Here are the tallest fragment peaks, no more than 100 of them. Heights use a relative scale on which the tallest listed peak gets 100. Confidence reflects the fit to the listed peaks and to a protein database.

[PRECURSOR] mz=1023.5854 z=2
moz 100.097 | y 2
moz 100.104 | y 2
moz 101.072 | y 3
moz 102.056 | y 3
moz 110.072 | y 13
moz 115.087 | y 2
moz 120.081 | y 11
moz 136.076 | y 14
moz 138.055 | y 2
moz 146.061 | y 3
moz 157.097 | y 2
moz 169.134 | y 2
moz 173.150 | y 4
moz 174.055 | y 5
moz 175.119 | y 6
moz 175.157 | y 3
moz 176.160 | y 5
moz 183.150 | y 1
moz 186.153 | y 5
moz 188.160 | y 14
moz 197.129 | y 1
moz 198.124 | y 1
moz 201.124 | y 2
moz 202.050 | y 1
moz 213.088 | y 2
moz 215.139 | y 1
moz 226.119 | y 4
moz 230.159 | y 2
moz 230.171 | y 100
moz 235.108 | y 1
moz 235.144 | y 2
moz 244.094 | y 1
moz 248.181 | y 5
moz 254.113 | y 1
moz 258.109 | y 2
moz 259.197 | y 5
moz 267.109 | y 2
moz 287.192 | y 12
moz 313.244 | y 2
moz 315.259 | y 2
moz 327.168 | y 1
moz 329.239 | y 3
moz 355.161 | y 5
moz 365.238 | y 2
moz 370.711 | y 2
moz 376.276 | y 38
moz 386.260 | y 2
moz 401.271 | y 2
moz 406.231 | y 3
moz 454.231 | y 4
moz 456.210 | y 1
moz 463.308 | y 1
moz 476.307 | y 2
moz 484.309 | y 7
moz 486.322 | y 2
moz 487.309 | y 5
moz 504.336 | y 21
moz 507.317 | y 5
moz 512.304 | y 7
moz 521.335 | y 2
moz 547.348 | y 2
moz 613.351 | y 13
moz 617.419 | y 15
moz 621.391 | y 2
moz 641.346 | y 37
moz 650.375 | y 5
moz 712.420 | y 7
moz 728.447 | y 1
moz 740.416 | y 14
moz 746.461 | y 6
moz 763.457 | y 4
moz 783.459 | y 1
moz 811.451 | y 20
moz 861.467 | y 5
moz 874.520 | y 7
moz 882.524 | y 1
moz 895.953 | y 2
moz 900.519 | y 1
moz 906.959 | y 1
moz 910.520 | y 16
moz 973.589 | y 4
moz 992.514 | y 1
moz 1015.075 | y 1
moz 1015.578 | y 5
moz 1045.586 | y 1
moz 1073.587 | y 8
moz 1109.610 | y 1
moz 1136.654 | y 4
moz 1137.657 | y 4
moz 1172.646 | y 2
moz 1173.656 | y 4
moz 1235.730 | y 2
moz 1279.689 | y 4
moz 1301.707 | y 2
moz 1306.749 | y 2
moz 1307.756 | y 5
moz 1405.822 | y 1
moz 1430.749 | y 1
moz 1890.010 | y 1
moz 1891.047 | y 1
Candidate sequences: {"(+229.16)-GPQEVAVYVQEIQK(+229.16)": 0.99}
Modifications: a TMT 6/10/11-plex tag on the N-terminus and a TMT 6/10/11-plex tag on K14; Molecular formula: C87[13C]8H154N20[15N]2O27; Theoretical neutral mass: 2045.1563 Da; Matched intensity: 69%; Cleavages seen: 12 of 13; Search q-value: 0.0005; Protein's organism: Mus musculus; Observed mass: 2045.156 Da; Residues the ladder does not order: P2-Q3
Fragment ions: {"101.072": "Imm-Q", "102.056": "Imm-E", "136.076": "Imm-Y", "198.124": "internal-PQ-CO", "226.119": "internal-PQ", "230.171": "intact tag", "258.109": "internal-QE", "259.197": "a1", "287.192": "b1", "355.161": "internal-PQE", "376.276": "y1", "454.231": "internal-PQEV", "484.309": "a3", "486.322": "y2-H2O", "487.309": "y2-NH3", "504.336": "y2", "512.304": "b3", "613.351": "a4", "617.419": "y3", "641.346": "b4", "712.420": "a5", "728.447": "y4-H2O", "740.416": "b5", "746.461": "y4", "783.459": "a6", "811.451": "b6", "874.520": "y5", "882.524": "a7", "910.520": "b7", "973.589": "y6", "1015.075": "precursor-NH3 2+", "1045.586": "a8", "1073.587": "b8", "1136.654": "y7", "1137.657": "y7 13C", "1172.646": "b9", "1235.730": "y8", "1306.749": "y9", "1405.822": "y10"}

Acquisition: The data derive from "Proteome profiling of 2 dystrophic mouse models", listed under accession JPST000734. Sample species: Mus musculus. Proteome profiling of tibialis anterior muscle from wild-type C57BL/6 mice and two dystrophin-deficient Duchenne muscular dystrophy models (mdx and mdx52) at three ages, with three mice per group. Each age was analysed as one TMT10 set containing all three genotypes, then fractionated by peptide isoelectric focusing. Sample details: strain: C57BL/6 background; material: tibialis anterior muscle; health: mixed: healthy and Duchenne muscular dystrophy models; multiplexed genotypes: wild type, mdx, mdx52 (3 mice each); fraction: IEF fraction 49. Digestion enzyme: trypsin. These are HCD spectra acquired on Q Exactive.